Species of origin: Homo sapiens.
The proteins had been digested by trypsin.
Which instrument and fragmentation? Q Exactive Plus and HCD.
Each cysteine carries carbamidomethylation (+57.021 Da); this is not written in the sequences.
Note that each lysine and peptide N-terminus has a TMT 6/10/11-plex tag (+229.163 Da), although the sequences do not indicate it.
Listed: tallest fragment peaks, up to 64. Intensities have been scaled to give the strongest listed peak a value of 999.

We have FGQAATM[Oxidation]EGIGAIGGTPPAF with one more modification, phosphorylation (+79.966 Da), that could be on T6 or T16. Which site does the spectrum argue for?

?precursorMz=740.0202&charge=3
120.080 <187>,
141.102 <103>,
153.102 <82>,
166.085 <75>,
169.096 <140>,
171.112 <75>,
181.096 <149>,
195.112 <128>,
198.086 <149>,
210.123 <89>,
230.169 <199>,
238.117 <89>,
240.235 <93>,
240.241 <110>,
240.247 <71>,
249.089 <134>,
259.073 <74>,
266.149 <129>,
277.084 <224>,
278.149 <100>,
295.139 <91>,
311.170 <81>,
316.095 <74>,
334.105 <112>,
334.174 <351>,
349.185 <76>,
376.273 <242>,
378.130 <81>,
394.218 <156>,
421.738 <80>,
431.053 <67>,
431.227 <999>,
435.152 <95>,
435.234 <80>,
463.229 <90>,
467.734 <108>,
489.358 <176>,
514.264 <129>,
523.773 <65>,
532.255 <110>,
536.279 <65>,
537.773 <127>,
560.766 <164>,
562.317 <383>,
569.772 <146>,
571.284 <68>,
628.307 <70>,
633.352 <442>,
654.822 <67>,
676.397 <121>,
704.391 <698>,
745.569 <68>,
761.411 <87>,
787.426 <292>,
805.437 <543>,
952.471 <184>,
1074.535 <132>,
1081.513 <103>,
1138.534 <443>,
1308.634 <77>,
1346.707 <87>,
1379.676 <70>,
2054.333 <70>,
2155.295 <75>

The modification is on T16: FGQAATM[Oxidation]EGIGAIGGT[Phospho]PPAF. A modification at T16 accounts for b6 at 805.437, b7 at 952.471 and b9 at 1138.534, whereas one at T6 does not.

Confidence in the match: 99%
Identified fragments: 120.080 immonium F | 141.102 PA-CO internal | 166.085 y1 | 169.096 PA internal | 171.112 GI internal | 195.112 PP internal | 230.169 whole tag | 249.089 TM[Oxidation] internal | 259.073 M[Oxidation]E-H2O internal | 266.149 PPA internal | 277.084 M[Oxidation]E internal | 316.095 M[Oxidation]EG-H2O internal | 334.105 M[Oxidation]EG internal | 334.174 y3 | 378.130 TM[Oxidation]E internal | 431.227 y4 | 435.152 TM[Oxidation]EG internal | 514.264 y5-H3PO4 | 562.317 b3 | 571.284 y6-H3PO4 | 628.307 y7-H3PO4 | 633.352 b4 | 676.397 a5 | 704.391 b5 | 787.426 b6-H2O | 805.437 b6 | 952.471 b7 | 1074.535 b9-CH4SO | 1081.513 b8 | 1138.534 b9 | 1308.634 b11 | 1379.676 b12